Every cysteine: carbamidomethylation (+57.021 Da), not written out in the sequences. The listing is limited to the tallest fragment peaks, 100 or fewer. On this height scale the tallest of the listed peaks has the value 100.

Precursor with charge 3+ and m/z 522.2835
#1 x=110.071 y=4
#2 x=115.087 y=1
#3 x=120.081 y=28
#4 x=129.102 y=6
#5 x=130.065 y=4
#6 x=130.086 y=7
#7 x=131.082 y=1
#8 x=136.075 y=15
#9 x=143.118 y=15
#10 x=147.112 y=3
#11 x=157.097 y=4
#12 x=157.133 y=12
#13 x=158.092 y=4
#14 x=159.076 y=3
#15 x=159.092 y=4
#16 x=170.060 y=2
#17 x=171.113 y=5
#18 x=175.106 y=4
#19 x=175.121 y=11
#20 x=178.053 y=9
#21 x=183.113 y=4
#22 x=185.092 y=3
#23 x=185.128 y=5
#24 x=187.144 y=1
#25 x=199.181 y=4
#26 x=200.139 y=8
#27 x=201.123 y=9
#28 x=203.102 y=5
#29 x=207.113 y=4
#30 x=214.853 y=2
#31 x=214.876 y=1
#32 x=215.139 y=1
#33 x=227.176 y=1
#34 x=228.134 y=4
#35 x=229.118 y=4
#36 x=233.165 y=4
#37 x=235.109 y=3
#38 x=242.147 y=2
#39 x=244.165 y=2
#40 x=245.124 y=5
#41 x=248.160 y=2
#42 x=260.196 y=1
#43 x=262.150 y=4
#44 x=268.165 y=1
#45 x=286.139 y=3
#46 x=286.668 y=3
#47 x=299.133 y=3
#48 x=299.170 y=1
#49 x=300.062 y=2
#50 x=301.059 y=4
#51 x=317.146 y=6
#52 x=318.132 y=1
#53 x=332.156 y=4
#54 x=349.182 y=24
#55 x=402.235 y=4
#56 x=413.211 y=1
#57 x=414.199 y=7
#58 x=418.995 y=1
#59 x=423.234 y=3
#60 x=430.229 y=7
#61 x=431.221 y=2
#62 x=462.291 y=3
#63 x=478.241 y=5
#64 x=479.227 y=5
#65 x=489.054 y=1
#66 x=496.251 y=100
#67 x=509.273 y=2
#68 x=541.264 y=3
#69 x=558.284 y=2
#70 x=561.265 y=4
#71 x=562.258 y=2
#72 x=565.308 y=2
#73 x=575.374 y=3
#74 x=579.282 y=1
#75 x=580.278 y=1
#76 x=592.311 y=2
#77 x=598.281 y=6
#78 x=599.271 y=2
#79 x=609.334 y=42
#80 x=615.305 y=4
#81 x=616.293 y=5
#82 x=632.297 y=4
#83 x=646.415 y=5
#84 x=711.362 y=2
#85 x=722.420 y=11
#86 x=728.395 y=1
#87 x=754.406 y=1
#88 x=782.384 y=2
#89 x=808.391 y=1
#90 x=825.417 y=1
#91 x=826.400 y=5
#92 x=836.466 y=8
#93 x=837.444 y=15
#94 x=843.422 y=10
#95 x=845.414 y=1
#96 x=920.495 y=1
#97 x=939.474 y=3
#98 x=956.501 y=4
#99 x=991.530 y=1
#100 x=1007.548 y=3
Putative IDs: {"TTNIQGIN(+0.98)LLFSSR": 0.90, "TTNIQ(+0.98)GINLLFSSR": 0.05}
Theoretical neutral mass: 1563.8257 Da
Bonds covered: 12 of 13
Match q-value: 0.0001
Order taken from the database: none
Ions assigned (top candidate):
175.121  y1
262.150  y2
349.182  y3
496.251  y4
609.334  y5
722.420  y6
837.444  y7
1007.548  y9
203.102  b2
317.146  b3
430.229  b4
558.284  b5
615.305  b6
728.395  b7
843.422  b8
956.501  b9
158.092  y1-NH3
245.124  y2-NH3
332.156  y3-NH3
478.241  y4-H2O
479.227  y4-NH3
592.311  y5-NH3
185.092  b2-H2O
299.133  b3-H2O
541.264  b5-NH3
598.281  b6-NH3
711.362  b7-NH3
825.417  b8-H2O
826.400  b8-NH3
939.474  b9-NH3
175.106  a2
402.235  a4
143.118  GI-CO internal
171.113  GI internal
199.181  LL-CO internal
200.139  NI-CO internal
201.123  IN(+0.98)-CO internal
207.113  FS-CO internal
227.176  LL internal
228.134  NI internal
229.118  IN(+0.98) internal
235.109  FS internal
242.147  IQ internal
286.139  GIN(+0.98) internal
299.170  IQG internal
413.211  NIQG internal
414.199  QGIN(+0.98) internal
120.081  imm F

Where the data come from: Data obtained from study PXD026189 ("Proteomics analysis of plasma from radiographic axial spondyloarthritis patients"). In terms of species, the sample is from Homo sapiens. Recorded for this sample: material: depleted plasma; treatment: adalimumab; clinical group: axial spondyloarthritis, non-responder. Digestion: trypsin. Instrument of acquisition: Q Exactive HF.